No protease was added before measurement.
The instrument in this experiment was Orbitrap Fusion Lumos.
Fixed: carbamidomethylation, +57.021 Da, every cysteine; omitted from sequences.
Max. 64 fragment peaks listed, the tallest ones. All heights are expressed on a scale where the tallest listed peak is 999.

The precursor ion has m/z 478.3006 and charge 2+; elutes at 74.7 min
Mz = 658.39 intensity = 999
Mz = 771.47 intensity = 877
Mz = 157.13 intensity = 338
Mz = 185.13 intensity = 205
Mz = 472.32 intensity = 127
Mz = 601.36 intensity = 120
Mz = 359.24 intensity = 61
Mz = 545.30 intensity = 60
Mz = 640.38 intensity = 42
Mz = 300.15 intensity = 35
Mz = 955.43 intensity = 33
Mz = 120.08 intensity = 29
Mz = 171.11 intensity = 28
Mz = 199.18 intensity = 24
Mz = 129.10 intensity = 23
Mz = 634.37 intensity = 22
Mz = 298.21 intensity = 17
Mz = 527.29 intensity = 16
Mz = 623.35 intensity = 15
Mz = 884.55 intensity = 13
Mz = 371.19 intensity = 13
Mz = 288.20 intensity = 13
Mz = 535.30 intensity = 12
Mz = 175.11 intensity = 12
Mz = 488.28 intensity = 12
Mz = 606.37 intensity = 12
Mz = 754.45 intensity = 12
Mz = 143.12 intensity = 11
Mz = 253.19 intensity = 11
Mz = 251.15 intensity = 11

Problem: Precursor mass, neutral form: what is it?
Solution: Applying (m/z − 1.00728) × 2 yields 954.587 Da.

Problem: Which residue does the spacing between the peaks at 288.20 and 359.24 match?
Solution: Observed 71.04, residue mass 71.04, matched to alanine (A).

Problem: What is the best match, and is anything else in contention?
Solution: ALLGELARL
Chance of being right: 98%

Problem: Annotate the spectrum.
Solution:
* 143.12 = LG-CO internal
* 157.13 = a2
* 171.11 = LG internal
* 185.13 = b2
* 288.20 = y2
* 298.21 = b3
* 300.15 = LGE internal
* 359.24 = y3
* 371.19 = GELA internal
* 472.32 = y4
* 601.36 = y5
* 640.38 = y6-H2O
* 658.39 = y6
* 754.45 = y7-NH3
* 771.47 = y7
* 884.55 = y8